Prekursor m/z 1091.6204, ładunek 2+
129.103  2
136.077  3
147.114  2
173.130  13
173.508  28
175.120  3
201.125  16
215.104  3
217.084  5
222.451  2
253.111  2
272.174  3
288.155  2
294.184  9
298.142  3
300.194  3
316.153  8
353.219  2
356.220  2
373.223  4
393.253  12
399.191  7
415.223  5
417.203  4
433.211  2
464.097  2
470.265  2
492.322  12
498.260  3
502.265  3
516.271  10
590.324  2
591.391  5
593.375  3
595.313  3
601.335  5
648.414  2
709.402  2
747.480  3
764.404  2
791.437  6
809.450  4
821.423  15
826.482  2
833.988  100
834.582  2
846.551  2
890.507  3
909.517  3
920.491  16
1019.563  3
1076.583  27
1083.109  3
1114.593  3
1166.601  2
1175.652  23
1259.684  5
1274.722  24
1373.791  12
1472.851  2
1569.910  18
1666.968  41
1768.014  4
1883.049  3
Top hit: TVVDTPPVVVVGVVGYVETPR
Certainty: 0.99
Runners-up: n/a
PTMs: none
Elemental formula: C100H164N24O30
Calculated monoisotopic mass: 2181.2045 Da
Mass error: +10.0 ppm
Share of listed intensity explained: 83%
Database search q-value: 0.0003
Protein: Large ribosomal subunit protein uL3 (RPL3, P14126)
Location: 77-97
Observed mass: 2181.226 Da
Peptide ends: one end was not made by the enzyme
Assignments: y16 2+ 833.988, y16 1666.968, y10 1076.583, y12 1274.722, y11 1175.652, y15 1569.910, y8 920.491, b2 201.125, y7 821.423, a2 173.130, y13 1373.791, int PPVVV 492.322, int PPVV 393.253, b5 516.271, int PPV 294.184, int VDT 316.153, b8-H2O 791.437, int DT 217.084, y5 601.335, b4 415.223, int PPVVVV 591.391, y3 373.223, b8 809.450, y17 1768.014, int VDT-H2O 298.142, y2 272.174, y9 1019.563, b3 300.194, precursor-NH3 2+ 1083.109, y18 1883.049, b5-H2O 498.260, int VD 215.104, imm Y 136.077, b9-H2O 890.507, y1 175.120, y4 502.265, b6-H2O 595.313, y6 764.404, y14 1472.851

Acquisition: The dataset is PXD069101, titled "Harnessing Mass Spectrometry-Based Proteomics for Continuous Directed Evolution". Sample: Saccharomyces cerevisiae. Sample details: method: nano C18 LC, Orbitrap Fusion DDA, label-free. Digestion was done with trypsin. These are HCD spectra.